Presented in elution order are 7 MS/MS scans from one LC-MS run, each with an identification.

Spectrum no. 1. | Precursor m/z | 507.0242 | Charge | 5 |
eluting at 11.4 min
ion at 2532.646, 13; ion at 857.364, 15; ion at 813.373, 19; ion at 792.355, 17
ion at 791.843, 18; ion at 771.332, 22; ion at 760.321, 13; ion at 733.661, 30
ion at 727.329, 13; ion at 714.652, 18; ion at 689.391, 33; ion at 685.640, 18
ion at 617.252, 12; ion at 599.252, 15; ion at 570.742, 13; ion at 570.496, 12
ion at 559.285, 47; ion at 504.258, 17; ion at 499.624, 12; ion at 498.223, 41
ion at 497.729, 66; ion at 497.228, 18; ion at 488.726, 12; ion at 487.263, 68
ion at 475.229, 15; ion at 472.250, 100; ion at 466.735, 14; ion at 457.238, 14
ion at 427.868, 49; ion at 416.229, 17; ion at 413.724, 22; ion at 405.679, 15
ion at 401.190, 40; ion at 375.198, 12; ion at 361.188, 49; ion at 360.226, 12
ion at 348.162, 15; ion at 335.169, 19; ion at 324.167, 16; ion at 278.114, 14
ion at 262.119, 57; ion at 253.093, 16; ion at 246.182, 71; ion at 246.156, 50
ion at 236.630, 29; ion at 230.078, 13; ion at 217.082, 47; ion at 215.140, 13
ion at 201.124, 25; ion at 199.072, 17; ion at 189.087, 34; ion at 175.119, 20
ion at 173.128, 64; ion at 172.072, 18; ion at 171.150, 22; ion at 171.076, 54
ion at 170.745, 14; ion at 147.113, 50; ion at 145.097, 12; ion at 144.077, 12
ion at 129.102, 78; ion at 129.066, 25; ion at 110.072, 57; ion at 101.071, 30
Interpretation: TDNGSDTQKEGDDRGEHQSPEAR at M+2
Conf.: confident
From protein: Rieske domain-containing protein (AXG93_3105s1210, A0A176WK24) | Location: 98-120 | Observed mass: 2530.085 Da (M+2 peak) | Residues the ladder does not order: T1-D2, D6-K9, G11-D12, D13-R14, G15-Q18
Assigned peaks: 175.12 -> y1 | 246.16 -> y2 | 375.20 -> y3 | 472.25 -> y4 | 236.63 -> y4++ | 559.29 -> y5 | 427.87 -> y11+++ | 727.33 -> y13++ | 791.84 -> y14++ | 685.64 -> y18+++ | 714.65 -> y19+++ | 733.66 -> y20+++ | 217.08 -> b2 | 760.32 -> b14++ | 335.17 -> y6-H2O++ | 497.23 -> y9-NH3++ | 199.07 -> b2-H2O | 189.09 -> a2 | 101.07 -> Q immonium | 110.07 -> H immonium | 497.73 -> y9-NH3++ isotope

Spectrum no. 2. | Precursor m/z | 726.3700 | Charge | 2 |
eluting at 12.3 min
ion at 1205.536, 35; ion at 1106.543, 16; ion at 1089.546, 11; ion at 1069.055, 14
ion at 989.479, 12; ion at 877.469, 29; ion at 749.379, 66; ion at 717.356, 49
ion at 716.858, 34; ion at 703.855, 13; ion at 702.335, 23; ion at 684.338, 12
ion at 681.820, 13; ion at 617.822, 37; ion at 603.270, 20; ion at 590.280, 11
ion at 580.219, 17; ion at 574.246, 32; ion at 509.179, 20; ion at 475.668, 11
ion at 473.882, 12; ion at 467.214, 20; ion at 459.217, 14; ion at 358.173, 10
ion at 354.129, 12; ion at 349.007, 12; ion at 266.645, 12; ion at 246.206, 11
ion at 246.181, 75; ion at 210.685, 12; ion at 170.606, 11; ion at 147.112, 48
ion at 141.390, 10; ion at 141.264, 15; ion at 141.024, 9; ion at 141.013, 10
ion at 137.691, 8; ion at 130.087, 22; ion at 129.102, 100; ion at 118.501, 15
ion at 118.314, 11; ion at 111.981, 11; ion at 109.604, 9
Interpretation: TDKNDKPYQDVK at M+1
Conf.: fairly confident
From protein: peptidylprolyl isomerase (AXG93_2210s1150, A0A176VY03) | Location: 581-592 | Observed mass: 1450.725 Da (M+1 peak) | Residues the ladder does not order: T1-D2, P7-D10
Assigned peaks: 147.11 -> y1 | 246.18 -> y2 | 749.38 -> y6 | 877.47 -> y7 | 1106.54 -> y9 | 617.82 -> y10++ | 459.22 -> b4 | 574.25 -> b5 | 702.34 -> b6 | 1205.54 -> b10 | 603.27 -> b10++ | 129.10 -> y1-H2O | 130.09 -> y1-NH3 | 716.86 -> parent-H2O++ | 358.17 -> DKN internal | 717.36 -> parent-H2O++ isotope

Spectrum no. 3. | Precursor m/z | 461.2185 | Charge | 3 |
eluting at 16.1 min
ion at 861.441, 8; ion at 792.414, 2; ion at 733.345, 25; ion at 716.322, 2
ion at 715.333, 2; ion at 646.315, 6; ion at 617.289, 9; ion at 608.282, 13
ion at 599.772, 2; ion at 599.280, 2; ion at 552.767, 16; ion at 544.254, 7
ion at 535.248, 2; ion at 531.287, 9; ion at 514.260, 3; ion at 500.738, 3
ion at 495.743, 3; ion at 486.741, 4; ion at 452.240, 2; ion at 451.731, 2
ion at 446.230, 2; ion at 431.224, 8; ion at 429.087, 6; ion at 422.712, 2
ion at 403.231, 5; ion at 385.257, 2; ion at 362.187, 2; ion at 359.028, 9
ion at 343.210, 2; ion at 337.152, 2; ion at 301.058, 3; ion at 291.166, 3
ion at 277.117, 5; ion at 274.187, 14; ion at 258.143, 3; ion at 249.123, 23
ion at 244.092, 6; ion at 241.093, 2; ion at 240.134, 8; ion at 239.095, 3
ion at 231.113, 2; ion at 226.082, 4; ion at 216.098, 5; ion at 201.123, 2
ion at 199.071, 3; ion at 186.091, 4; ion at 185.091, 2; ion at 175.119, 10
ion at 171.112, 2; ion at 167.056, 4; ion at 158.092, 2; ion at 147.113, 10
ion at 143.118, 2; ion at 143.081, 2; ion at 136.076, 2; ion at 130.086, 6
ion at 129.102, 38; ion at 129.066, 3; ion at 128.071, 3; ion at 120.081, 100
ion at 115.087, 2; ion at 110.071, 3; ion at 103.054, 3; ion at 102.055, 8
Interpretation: FENEKSDQEVR at M+1
Conf.: confident
Observed mass: 1380.634 Da (M+1 peak) | Residues the ladder does not order: none
Assigned peaks: 175.12 -> y1 | 274.19 -> y2 | 403.23 -> y3 | 531.29 -> y4 | 646.32 -> y5 | 733.35 -> y6 | 861.44 -> y7 | 431.22 -> y7++ | 495.74 -> y8++ | 552.77 -> y9++ | 617.29 -> y10++ | 277.12 -> b2 | 158.09 -> y1-NH3 | 514.26 -> y4-NH3 | 715.33 -> y6-H2O | 716.32 -> y6-NH3 | 422.71 -> y7-NH3++ | 486.74 -> y8-H2O++ | 544.25 -> y9-NH3++ | 608.28 -> y10-H2O++ | 249.12 -> a2 | 216.10 -> EN-CO internal | 226.08 -> EN-H2O internal | 240.13 -> EK-H2O internal | 244.09 -> EN internal | 258.14 -> EK internal | 102.06 -> E immonium | 120.08 -> F immonium

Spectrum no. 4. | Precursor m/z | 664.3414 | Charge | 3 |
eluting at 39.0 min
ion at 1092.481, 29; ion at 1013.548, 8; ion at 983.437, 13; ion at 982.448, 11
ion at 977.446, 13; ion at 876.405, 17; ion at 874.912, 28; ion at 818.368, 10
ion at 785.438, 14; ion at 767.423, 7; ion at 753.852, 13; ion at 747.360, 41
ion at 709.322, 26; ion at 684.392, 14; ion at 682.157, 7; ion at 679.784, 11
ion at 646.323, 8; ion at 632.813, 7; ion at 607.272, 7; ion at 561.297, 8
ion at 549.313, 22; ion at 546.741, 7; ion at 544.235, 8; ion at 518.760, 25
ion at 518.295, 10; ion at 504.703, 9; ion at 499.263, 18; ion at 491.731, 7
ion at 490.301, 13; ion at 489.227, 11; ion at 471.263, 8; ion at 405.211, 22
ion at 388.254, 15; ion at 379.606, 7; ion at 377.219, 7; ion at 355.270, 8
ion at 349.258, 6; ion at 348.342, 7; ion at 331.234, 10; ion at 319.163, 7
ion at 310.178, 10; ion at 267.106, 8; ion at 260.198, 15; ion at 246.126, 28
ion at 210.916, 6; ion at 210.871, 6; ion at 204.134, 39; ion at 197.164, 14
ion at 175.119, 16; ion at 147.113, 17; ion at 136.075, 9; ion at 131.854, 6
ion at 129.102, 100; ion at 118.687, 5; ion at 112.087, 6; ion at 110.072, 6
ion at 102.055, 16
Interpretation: KILEAETIDTEGENKDGK at M+1
Conf.: confident
From protein: 5-oxoprolinase (AXG93_4666s1210, A0A176W262) | Location: 902-919 | Observed mass: 1990.002 Da (M+1 peak) | Residues the ladder does not order: K1-I2, A5-E6, G12-E13, N14-K15
Assigned peaks: 147.11 -> y1 | 204.13 -> y2 | 319.16 -> y3 | 561.30 -> y5 | 747.36 -> y7 | 876.41 -> y8 | 977.45 -> y9 | 489.23 -> y9++ | 1092.48 -> y10 | 546.74 -> y10++ | 753.85 -> y14++ | 818.37 -> y15++ | 874.91 -> y16++ | 355.27 -> b3 | 684.39 -> b6 | 785.44 -> b7 | 1013.55 -> b9 | 129.10 -> y1-H2O | 709.32 -> y13-H2O++ | 767.42 -> b7-H2O | 102.06 -> E immonium

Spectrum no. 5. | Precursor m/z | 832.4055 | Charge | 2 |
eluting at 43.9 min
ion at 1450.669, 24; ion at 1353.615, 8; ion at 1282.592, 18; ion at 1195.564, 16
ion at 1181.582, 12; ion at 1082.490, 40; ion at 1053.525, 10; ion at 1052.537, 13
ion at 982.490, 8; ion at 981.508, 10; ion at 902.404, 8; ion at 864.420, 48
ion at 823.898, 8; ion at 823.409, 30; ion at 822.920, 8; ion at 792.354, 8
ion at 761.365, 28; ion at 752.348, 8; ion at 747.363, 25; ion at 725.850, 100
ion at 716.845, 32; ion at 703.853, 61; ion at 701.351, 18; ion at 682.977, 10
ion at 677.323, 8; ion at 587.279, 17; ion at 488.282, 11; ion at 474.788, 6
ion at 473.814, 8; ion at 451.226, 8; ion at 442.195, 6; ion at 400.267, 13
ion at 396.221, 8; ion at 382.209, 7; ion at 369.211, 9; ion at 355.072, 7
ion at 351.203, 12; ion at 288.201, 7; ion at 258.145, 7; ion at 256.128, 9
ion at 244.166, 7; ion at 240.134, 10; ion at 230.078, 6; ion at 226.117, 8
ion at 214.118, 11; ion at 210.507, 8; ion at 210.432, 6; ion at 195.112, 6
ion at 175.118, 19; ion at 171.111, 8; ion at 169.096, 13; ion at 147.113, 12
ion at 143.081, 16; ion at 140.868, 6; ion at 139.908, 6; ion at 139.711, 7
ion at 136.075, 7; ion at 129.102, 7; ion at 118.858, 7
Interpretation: AAAPASIW(+31.99)YGEDRPK
Conf.: fairly confident
From protein: Chlorophyll a-b binding protein, chloroplastic (AXG93_3698s1160, A0A176VXF1) | Location: 42-56 | Observed mass: 1662.796 Da | Residues the ladder does not order: G10-D12
Assigned peaks: 147.11 -> y1 | 244.17 -> y2 | 400.27 -> y3 | 701.35 -> y6 | 864.42 -> y7 | 1082.49 -> y8 | 1195.56 -> y9 | 1282.59 -> y10 | 677.32 -> y11++ | 1450.67 -> y12 | 725.85 -> y12++ | 761.37 -> y13++ | 143.08 -> b2 | 214.12 -> b3 | 382.21 -> b5 | 129.10 -> y1-H2O | 716.85 -> y12-H2O++ | 451.23 -> b6-H2O | 823.41 -> parent-H2O++ | 823.90 -> parent-NH3++ | 169.10 -> AP internal | 240.13 -> AAP internal | 256.13 -> PAS internal | 369.21 -> PASI internal | 587.28 -> PASIW(+31.99) internal | 136.08 -> Y immonium

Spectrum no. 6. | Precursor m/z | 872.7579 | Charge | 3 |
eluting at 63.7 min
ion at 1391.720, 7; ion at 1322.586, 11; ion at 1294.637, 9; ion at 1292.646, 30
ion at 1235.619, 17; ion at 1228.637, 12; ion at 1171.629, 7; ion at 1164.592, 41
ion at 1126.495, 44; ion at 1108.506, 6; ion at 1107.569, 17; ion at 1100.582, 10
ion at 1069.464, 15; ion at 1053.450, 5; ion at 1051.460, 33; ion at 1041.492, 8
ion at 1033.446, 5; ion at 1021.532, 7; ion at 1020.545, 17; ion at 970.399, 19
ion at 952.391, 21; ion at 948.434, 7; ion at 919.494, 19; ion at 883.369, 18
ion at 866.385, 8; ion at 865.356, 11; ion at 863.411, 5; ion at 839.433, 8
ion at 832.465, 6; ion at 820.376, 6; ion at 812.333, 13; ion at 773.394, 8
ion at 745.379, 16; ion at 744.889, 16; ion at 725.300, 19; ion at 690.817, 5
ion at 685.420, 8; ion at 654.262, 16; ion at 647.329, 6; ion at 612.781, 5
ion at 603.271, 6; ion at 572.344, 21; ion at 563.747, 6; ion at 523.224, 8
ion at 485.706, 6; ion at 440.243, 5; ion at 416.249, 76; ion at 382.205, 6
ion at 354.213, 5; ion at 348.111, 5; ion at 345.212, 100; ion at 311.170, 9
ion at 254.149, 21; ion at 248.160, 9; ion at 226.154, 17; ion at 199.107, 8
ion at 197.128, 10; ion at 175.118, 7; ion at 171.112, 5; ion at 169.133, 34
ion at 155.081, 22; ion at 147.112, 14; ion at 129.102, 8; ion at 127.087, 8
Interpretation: GAEQHMASASVGPVGAGSTSM(+15.99)LGVAPTK at M+2
Conf.: confident
Observed mass: 2615.252 Da (M+2 peak) | Residues the ladder does not order: G1-H5, G23-V24
Assigned peaks: 147.11 -> y1 | 248.16 -> y2 | 345.21 -> y3 | 416.25 -> y4 | 572.34 -> y6 | 685.42 -> y7 | 832.47 -> y8 | 919.49 -> y9 | 1020.55 -> y10 | 1107.57 -> y11 | 1164.59 -> y12 | 1235.62 -> y13 | 1292.65 -> y14 | 1391.72 -> y15 | 744.89 -> y16++ | 773.39 -> y17++ | 523.22 -> b5 | 654.26 -> b6 | 725.30 -> b7 | 812.33 -> b8 | 883.37 -> b9 | 970.40 -> b10 | 485.71 -> b10++ | 1069.46 -> b11 | 1126.50 -> b12 | 563.75 -> b12++ | 129.10 -> y1-H2O | 1171.63 -> y13-CH4SO | 865.36 -> b9-H2O | 952.39 -> b10-H2O | 1051.46 -> b11-H2O | 603.27 -> b13-H2O++ | 127.09 -> GP-CO internal | 155.08 -> GP internal | 169.13 -> PV-CO internal | 171.11 -> LG internal | 197.13 -> PV internal | 199.11 -> PT internal | 254.15 -> VGP internal | 311.17 -> GPVG internal | 382.21 -> PVGAG internal

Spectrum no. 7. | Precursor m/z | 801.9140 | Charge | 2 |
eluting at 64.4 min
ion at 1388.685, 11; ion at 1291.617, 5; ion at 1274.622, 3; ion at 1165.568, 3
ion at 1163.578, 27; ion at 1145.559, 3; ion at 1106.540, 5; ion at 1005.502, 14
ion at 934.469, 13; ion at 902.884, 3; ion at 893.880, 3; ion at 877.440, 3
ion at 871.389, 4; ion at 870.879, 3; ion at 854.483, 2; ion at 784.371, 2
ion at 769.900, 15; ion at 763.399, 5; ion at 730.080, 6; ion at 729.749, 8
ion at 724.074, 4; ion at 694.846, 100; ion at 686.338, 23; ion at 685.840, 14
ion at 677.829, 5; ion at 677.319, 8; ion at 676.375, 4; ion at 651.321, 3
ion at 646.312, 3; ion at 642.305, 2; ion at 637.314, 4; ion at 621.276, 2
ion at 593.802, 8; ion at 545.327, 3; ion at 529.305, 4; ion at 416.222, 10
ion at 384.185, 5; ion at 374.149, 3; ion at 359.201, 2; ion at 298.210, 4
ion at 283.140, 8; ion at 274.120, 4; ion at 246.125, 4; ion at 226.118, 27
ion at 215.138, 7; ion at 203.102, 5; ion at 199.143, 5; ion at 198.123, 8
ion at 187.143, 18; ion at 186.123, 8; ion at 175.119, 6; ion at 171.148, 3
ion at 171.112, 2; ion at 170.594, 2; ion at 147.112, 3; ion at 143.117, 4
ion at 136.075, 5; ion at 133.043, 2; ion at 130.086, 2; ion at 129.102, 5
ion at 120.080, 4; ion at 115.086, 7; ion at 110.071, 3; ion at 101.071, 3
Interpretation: TLPQGTAGNSFLGRPS
Conf.: confident
From protein: MI domain-containing protein (AXG93_960s1220, A0A176VG49) | Location: 600-615 | Observed mass: 1601.813 Da | Peptide ends: one end was not made by the enzyme | Residues the ladder does not order: T1-L2, P15-S16
Assigned peaks: 203.10 -> y2 | 359.20 -> y3 | 416.22 -> y4 | 529.31 -> y5 | 676.38 -> y6 | 763.40 -> y7 | 877.44 -> y8 | 934.47 -> y9 | 1005.50 -> y10 | 1106.54 -> y11 | 1163.58 -> y12 | 1291.62 -> y13 | 646.31 -> y13++ | 1388.69 -> y14 | 694.85 -> y14++ | 215.14 -> b2 | 1145.56 -> y12-H2O | 1274.62 -> y13-NH3 | 637.31 -> y13-H2O++ | 685.84 -> y14-H2O++ | 686.34 -> y14-NH3++ | 187.14 -> a2 | 143.12 -> LG-CO internal | 171.11 -> LG internal | 198.12 -> PQ-CO internal | 226.12 -> PQ internal | 283.14 -> PQG internal | 384.19 -> PQGT internal | 101.07 -> Q immonium | 120.08 -> F immonium

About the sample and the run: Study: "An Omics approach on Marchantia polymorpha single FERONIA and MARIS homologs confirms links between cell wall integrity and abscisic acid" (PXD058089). The biological source of the sample is Marchantia polymorpha. Sample details: run type: fraction series; material: thallus with rhizoids; pooled conditions: Tak-1, Tak-2, Mpfer-1, Mpmri-1; extract: strong cation exchange fractionation; fraction: SCX fraction 7. The protease here was trypsin. Measured on Q Exactive Plus (HCD).